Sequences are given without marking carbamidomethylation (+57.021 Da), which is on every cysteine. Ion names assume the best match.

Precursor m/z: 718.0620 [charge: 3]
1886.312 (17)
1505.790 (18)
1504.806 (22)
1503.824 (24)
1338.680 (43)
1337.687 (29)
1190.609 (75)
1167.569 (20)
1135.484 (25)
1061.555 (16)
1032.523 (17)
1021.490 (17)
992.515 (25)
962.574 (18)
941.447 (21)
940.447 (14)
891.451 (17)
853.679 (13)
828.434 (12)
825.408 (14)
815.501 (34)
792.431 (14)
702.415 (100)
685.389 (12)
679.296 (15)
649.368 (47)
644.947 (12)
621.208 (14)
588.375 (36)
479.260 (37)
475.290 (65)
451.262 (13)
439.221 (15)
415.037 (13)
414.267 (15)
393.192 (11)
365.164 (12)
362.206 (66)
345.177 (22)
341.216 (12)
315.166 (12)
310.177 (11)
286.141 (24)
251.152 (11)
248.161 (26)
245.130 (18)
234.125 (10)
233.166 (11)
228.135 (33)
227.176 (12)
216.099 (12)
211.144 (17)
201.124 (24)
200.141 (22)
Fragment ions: 248.161 [y_2 +TK], 362.206 [y_3 +N], 475.290 [y_4 +I], 588.375 [y_5 +L], 702.415 [y_6 +N], 815.501 [y_7 +I], 962.574 [y_8 +F], 1503.824 [y_13], 286.141 [b_3 +AVD], 649.368 [b_6 +ILH], 1061.555 [b_10], 1190.609 [b_11 +E], 1337.687 [b_12 +F], 345.177 [y_3-NH3], 685.389 [y_6-NH3], 200.141 [internal IN-CO], 201.124 [internal LS], 211.144 [internal PL], 216.099 [internal NT], 227.176 [internal IL], 228.135 [internal IN], 251.152 [internal LH], 479.260 [internal DILH], 1338.680 [b_12 13C]
Best match: AVDILHPLSDEFINLINTK
Confidence: very strong
Other contenders: nothing close
Modifications: none
Chemical formula: C98H158N24O30
Calculated monoisotopic mass: 2151.1576 Da
Bonds covered: 10 of 18
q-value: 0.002
Protein match: Cathepsin B (LOC113510551, A0A6J1WHG0)
Position in protein: 20-38
Neutral mass: 2151.164 Da
Residues the ladder does not order: A1-D3, I4-H6, P7-D10, T18-K19

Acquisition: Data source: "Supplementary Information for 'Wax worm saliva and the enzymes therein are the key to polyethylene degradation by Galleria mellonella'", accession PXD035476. Sampled organism(s): Galleria mellonella. Sample conditions: material: saliva; time: larva; medium: beeswax. The peptides result from digestion with trypsin. Instrument used: Q Exactive HF.